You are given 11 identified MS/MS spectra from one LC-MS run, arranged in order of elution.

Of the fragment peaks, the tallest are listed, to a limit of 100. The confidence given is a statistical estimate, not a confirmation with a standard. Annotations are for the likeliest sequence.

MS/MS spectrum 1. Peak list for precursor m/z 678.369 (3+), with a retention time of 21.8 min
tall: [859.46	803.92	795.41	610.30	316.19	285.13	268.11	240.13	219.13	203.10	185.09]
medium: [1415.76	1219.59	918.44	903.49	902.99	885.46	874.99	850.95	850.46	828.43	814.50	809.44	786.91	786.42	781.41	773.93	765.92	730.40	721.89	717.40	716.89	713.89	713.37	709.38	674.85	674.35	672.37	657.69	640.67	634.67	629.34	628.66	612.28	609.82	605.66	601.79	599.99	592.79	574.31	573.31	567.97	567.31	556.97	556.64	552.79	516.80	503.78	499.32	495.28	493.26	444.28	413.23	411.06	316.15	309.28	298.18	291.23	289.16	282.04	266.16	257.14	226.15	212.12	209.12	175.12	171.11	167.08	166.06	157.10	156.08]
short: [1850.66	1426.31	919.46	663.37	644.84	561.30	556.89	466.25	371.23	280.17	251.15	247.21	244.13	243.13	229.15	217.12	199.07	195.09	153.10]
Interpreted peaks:
219.13: y2+
316.19: y3+
444.28: y4+
814.50: y7+
874.99: y14++
285.13: b2+
413.23: b3+
495.28: b7++
552.79: b8++
1219.59: b9+
610.30: b9++
674.35: b10++
795.41: b12++
859.46: b13++
298.18: y3-H2O+
601.79: b9-NH3++
721.89: b11-H2O++
786.91: b12-NH3++
850.46: b13-H2O++
850.95: b13-NH3++
257.14: a2+
672.37: parent-H2O+++
157.10: int PS-CO
167.08: int PS-H2O
185.09: int PS
226.15: int KP
243.13: int IE
244.13: int DK
266.16: int HK
371.23: int KIE
499.32: int KIEK
674.85: b10++ isotope
Proposed sequence: FHKYTRRDDKIEKPSL
Confidence: near certain
Theoretical neutral mass: 2032.0854 Da; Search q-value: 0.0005

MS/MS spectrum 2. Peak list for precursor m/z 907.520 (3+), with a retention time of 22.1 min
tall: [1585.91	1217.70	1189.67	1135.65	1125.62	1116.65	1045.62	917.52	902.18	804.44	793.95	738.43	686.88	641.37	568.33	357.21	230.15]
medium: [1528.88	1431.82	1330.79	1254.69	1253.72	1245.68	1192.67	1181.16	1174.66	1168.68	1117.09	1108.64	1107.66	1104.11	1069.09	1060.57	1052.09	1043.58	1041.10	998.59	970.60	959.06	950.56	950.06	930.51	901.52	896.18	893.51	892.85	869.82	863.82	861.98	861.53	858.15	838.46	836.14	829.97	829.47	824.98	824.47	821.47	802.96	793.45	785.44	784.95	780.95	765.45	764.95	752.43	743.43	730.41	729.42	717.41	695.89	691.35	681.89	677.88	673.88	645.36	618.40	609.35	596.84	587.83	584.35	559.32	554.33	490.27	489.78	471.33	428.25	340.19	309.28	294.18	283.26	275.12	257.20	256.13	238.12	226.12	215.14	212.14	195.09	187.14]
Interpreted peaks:
357.21: y3+
428.25: y4+
584.35: y5+
641.37: y6+
804.44: y7+
917.52: y8+
1045.62: y9+
1116.65: y10+
1217.70: y11+
609.35: y11++
1330.79: y12+
1431.82: y13+
1528.88: y14+
764.95: y14++
1585.91: y15+
793.45: y15++
861.98: y16++
930.51: y17++
1052.09: y19++
1125.62: y20++
1189.67: y21++
1253.72: y22++
836.14: y22+++
869.82: y23+++
215.14: b2+
471.33: b4+
618.40: b5+
861.53: b7+
998.59: b8+
1135.65: b9+
568.33: b9++
1192.67: b10+
596.84: b10++
645.36: b11++
695.89: b12++
752.43: b13++
802.96: b14++
838.46: b15++
959.06: b17++
1069.09: b19++
340.19: y3-NH3+
784.95: y15-NH3++
1043.58: y19-NH3++
1117.09: y20-NH3++
1181.16: y21-NH3++
559.32: b9-H2O++
1174.66: b10-H2O+
587.83: b10-H2O++
686.88: b12-H2O++
743.43: b13-H2O++
793.95: b14-H2O++
829.47: b15-H2O++
829.97: b15-NH3++
893.51: b16-H2O++
950.06: b17-H2O++
950.56: b17-NH3++
1060.57: b19-NH3++
187.14: a2+
970.60: a8+
1107.66: a9+
901.52: parent-H2O+++
195.09: int HG
212.14: int TK-H2O
226.12: int PQ
230.15: int TK
238.12: int GPT-H2O
256.13: int GPT
257.20: int KK
275.12: int HH
490.27: int LYGR
765.45: y14++ isotope
Proposed sequence: LTKKFSRHHGPTITAKLYGRAPQL
Confidence: near certain
Theoretical neutral mass: 2719.5398 Da; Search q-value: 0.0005

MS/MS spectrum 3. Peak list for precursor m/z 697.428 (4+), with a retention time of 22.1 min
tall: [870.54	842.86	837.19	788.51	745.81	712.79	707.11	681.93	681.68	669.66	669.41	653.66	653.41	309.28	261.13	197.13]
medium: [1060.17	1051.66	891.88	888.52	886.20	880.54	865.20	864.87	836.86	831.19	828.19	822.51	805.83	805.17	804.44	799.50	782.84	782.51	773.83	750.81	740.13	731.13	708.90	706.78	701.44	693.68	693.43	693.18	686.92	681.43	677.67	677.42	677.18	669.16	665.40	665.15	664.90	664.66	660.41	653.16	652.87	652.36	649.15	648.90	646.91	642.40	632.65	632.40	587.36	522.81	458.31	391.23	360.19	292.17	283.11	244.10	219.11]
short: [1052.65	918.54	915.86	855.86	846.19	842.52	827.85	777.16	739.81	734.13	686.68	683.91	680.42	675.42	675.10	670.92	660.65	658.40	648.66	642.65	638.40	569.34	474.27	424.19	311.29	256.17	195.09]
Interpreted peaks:
458.31: y4+
587.36: y5+
888.52: y8+
522.81: y9++
712.79: y18+++
745.81: y19+++
788.51: y20+++
842.86: y21+++
632.40: y21++++
891.88: y22+++
669.16: y22++++
261.13: b2+
424.19: b3+
734.13: b18+++
569.34: y5-H2O+
1060.17: y18-NH3++
197.13: b2-CH4SO+
360.19: b3-CH4SO+
681.43: parent-CH4SO++++
693.18: parent-NH3++++
391.23: int YKV
632.65: y21++++ isotope
669.41: y22++++ isotope
669.66: y22++++ 2nd isotope
681.68: parent-CH4SO++++ isotope
681.93: parent-CH4SO++++ 2nd isotope
693.43: parent-NH3++++ isotope
693.68: parent-NH3++++ 2nd isotope
Proposed sequence: IM[Oxidation]YKVPLIRKKSLRRTLSERGLL
Confidence: very likely
Theoretical neutral mass: 2785.6840 Da; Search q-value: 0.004

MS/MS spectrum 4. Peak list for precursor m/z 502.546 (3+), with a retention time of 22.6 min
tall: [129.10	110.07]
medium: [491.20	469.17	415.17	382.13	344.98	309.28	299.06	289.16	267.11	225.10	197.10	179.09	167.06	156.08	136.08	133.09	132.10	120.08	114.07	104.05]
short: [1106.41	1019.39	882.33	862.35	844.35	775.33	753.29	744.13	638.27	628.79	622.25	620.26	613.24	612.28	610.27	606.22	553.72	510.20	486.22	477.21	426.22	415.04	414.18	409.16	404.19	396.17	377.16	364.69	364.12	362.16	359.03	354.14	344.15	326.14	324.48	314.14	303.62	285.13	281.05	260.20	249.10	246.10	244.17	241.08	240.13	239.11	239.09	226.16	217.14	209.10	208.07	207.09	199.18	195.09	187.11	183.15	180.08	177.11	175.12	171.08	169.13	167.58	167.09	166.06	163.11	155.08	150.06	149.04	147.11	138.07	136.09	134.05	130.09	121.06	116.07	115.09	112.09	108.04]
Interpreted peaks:
132.10: y1+
225.10: b2+
362.16: b3+
491.20: b4+
246.10: b4++
638.27: b5+
775.33: b6+
862.35: b7+
622.25: b10++
207.09: b2-H2O+
344.15: b3-H2O+
620.26: b5-H2O+
844.35: b7-H2O+
613.24: b10-H2O++
197.10: a2+
610.27: a5+
354.14: int SHE
364.12: int HED-H2O
382.13: int HED
396.17: int HEF-H2O
414.18: int HEF
469.17: int SHED
104.05: imm M
110.07: imm H
120.08: imm F
Proposed sequence: HSHEFHSHEDML
Confidence: near certain
Theoretical neutral mass: 1504.6154 Da; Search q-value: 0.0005

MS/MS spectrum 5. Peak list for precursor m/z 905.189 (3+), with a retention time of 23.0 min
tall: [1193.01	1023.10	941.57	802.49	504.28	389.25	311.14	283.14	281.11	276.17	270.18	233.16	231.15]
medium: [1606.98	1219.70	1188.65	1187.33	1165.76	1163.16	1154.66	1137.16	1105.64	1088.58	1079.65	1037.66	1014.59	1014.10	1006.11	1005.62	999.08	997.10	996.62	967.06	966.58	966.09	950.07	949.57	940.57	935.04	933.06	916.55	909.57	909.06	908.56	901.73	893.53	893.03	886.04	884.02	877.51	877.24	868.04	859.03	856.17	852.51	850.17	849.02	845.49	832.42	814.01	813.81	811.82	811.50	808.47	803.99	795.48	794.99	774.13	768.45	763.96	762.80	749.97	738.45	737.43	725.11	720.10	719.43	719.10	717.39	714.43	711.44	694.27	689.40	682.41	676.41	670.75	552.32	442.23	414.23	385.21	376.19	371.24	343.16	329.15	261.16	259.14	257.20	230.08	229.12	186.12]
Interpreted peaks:
281.11: y2+
832.42: y6+
1088.58: y9+
935.04: y16++
999.08: y17++
1105.64: y19++
1163.16: y20++
1219.70: y21++
856.17: y22+++
276.17: b2+
389.25: b3+
504.28: b4+
717.39: b6+
845.49: b7+
714.43: b12++
763.96: b13++
849.02: b15++
941.57: b17++
1005.62: b18++
376.19: y3-H2O+
259.14: b2-NH3+
371.24: b3-H2O+
186.12: b3-H2O++
933.06: b17-NH3++
996.62: b18-H2O++
997.10: b18-NH3++
689.40: a6+
270.18: int VVA
329.15: int DNV
343.16: int IDN
442.23: int IDNV
552.32: int KYFI
1006.11: b18++ isotope
Proposed sequence: FKIDNVKKARVQVVAGKKYFIDF
Confidence: near certain
Theoretical neutral mass: 2712.5479 Da; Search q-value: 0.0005

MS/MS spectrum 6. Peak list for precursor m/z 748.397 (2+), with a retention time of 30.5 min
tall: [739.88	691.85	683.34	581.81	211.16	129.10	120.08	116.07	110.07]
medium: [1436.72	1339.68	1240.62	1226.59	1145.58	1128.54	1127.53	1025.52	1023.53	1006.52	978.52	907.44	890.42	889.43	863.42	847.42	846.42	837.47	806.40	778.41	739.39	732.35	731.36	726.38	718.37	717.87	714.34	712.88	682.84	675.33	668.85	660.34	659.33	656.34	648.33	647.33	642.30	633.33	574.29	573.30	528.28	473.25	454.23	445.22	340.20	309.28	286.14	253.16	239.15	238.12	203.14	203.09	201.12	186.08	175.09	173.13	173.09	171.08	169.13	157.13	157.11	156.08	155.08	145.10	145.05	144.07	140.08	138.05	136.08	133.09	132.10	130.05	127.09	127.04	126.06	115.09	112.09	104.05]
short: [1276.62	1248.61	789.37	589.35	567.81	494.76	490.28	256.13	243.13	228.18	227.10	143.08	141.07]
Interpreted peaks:
132.10: y1+
203.14: y2+
490.28: y4+
589.35: y5+
837.47: y7+
1025.52: y9+
1240.62: y12+
1339.68: y13+
528.28: b6+
659.33: b7+
806.40: b8+
907.44: b9+
454.23: b9++
1006.52: b10+
581.81: b11++
647.33: b12++
682.84: b13++
473.25: y4-NH3+
239.15: b2-NH3+
642.30: b7-NH3+
789.37: b8-NH3+
889.43: b9-H2O+
890.42: b9-NH3+
445.22: b9-H2O++
494.76: b10-H2O++
1145.58: b11-NH3+
573.30: b11-NH3++
1276.62: b12-NH3+
228.18: a2+
778.41: a8+
978.52: a10+
739.39: parent-H2O++
739.88: parent-NH3++
104.05: imm M
112.09: imm R-NH3
120.08: imm F
Proposed sequence: RVGGTGMFTVRMAL
Confidence: near certain
Theoretical neutral mass: 1494.7799 Da; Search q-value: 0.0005

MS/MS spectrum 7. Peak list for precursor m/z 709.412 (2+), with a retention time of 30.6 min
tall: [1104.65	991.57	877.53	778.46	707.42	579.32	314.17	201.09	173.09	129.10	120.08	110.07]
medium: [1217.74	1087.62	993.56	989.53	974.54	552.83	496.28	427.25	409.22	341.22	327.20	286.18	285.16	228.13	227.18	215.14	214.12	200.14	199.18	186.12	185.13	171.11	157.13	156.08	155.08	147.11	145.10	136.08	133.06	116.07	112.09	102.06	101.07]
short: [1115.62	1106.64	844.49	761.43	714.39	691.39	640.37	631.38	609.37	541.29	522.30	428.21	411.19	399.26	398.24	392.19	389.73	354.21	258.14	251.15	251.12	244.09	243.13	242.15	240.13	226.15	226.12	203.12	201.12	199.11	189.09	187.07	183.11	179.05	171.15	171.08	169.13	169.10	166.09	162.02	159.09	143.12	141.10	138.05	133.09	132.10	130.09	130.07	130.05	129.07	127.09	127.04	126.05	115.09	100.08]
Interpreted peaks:
166.09: y1+
409.22: y3+
522.30: y4+
579.32: y5+
707.42: y6+
354.21: y6++
778.46: y7+
389.73: y7++
877.53: y8+
991.57: y9+
496.28: y9++
1104.65: y10+
552.83: y10++
1217.74: y11+
609.37: y11++
201.09: b2+
314.17: b3+
427.25: b4+
541.29: b5+
640.37: b6+
392.19: y3-NH3+
761.43: y7-NH3+
974.54: y9-NH3+
1087.62: y10-NH3+
173.09: a2+
286.18: a3+
399.26: a4+
143.12: int VA-CO
171.11: int VA
186.12: int KG
199.18: int IL-CO
200.14: int AK
214.12: int NV
215.14: int EI-CO
227.18: int IL
228.13: int LN
243.13: int EI
285.16: int NVA
327.20: int LNV
341.22: int ILN
398.24: int LNVA
102.06: imm E
112.09: imm R-NH3
120.08: imm F
Proposed sequence: AEILNVAKGIRSF
Confidence: near certain
Theoretical neutral mass: 1416.8089 Da; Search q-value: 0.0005

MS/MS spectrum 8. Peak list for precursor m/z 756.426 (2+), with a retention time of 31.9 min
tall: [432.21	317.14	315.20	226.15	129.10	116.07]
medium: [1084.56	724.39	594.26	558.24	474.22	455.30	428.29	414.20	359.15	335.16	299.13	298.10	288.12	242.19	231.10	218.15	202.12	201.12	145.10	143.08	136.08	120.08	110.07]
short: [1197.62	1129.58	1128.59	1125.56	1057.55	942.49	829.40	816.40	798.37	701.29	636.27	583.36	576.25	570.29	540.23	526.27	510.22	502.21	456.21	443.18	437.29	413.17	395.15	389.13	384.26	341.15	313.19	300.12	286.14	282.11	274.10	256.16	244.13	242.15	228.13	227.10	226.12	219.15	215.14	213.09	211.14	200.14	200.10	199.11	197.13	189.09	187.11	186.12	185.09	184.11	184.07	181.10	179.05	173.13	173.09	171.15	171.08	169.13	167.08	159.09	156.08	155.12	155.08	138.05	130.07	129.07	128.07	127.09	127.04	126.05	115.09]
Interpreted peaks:
218.15: y2+
315.20: y3+
428.29: y4+
816.40: y8+
1057.55: y10+
1128.59: y11+
143.08: b2+
256.16: b3+
384.26: b4+
455.30: b5+
583.36: b6+
1084.56: b11+
200.14: y2-H2O+
201.12: y2-NH3+
437.29: b5-H2O+
115.09: a2+
Proposed sequence: AALKAQLDSADIPKA
Confidence: very likely
Theoretical neutral mass: 1510.8355 Da; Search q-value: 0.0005

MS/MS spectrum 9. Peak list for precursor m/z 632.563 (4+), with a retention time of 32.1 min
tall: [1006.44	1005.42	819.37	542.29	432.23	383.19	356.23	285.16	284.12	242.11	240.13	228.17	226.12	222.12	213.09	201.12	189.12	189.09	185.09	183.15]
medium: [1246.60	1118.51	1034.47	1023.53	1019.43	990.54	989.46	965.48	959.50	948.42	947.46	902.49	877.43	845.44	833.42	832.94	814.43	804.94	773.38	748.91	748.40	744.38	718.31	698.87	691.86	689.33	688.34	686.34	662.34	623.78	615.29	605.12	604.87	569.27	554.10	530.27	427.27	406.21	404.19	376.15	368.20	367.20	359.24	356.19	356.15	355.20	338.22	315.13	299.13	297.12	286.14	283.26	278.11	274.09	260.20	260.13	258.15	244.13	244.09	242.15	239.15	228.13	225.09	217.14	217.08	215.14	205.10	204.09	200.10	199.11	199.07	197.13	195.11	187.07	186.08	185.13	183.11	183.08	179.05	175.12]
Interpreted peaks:
189.12: y2+
877.43: y8+
228.17: b2+
356.23: b3+
427.27: b4+
542.29: b5+
686.34: b7+
773.38: b8+
989.46: b10+
1118.51: b11+
1246.60: b12+
744.38: b14++
242.15: y3-H2O+
338.22: b3-H2O+
615.29: b12-NH3++
Proposed sequence: VKQADSGSSEEKQLYNKYPDAVA
Confidence: near certain
Theoretical neutral mass: 2526.2238 Da; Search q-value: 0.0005

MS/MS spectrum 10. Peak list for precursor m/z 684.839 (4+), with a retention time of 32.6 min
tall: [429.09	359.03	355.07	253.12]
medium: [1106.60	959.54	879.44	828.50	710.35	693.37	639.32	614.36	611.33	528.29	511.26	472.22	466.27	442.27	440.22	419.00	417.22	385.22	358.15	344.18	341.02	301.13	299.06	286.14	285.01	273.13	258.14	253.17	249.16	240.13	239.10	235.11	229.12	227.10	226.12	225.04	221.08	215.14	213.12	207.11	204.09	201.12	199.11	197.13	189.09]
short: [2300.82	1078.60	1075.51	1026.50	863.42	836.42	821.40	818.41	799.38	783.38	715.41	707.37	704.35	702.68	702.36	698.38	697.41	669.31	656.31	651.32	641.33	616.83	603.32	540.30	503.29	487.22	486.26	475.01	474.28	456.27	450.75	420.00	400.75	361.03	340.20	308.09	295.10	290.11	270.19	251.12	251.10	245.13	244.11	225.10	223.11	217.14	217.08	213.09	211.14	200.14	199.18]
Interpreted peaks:
253.12: y2+
270.19: b2+
385.22: b3+
486.26: b4+
614.36: b5+
715.41: b6+
828.50: b7+
959.54: b8+
1106.60: b9+
707.37: b12++
821.40: b14++
235.11: y2-H2O+
417.22: y7-H2O++
253.17: b2-NH3+
697.41: b6-H2O+
698.38: b6-NH3+
616.83: b11-H2O++
Proposed sequence: LRDTKTLMFGSYLDDEKNWGLSF
Confidence: near certain
Theoretical neutral mass: 2735.3265 Da; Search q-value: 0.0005

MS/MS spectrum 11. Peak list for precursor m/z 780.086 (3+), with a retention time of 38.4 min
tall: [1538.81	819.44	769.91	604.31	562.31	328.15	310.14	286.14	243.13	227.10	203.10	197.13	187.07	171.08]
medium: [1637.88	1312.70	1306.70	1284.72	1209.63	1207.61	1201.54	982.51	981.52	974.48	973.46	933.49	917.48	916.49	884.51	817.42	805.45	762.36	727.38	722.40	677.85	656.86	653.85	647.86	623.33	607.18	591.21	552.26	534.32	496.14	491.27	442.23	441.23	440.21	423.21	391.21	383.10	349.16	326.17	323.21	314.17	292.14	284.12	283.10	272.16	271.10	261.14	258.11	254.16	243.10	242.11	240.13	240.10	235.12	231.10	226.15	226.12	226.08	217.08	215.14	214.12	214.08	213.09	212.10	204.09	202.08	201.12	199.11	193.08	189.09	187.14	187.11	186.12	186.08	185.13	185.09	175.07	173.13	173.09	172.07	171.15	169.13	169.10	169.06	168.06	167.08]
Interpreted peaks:
261.14: y2+
604.31: y5+
185.13: b2+
623.33: b6+
722.40: b7+
1312.70: b12+
656.86: b12++
1538.81: b14+
769.91: b14++
1637.88: b15+
819.44: b15++
243.13: y2-H2O+
647.86: b12-H2O++
1284.72: a12+
310.14: int PET-H2O
326.17: int PEV
328.15: int PET
391.21: int FSR
441.23: int GHVF
552.26: int PEVPE
Proposed sequence: LAFPGHVFSRSLPEVPETIEL
Confidence: very likely
Theoretical neutral mass: 2337.2369 Da; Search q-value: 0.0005

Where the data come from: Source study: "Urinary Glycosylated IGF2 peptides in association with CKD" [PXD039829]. The sample was sourced from Homo sapiens. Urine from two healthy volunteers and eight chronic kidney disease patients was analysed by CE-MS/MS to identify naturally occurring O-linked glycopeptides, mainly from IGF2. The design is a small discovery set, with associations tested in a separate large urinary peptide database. Conditions of this sample: material: urine; method: CE-MS/MS, Orbitrap Velos, positive mode, HCD. The peptides went into the measurement without being digested by a protease.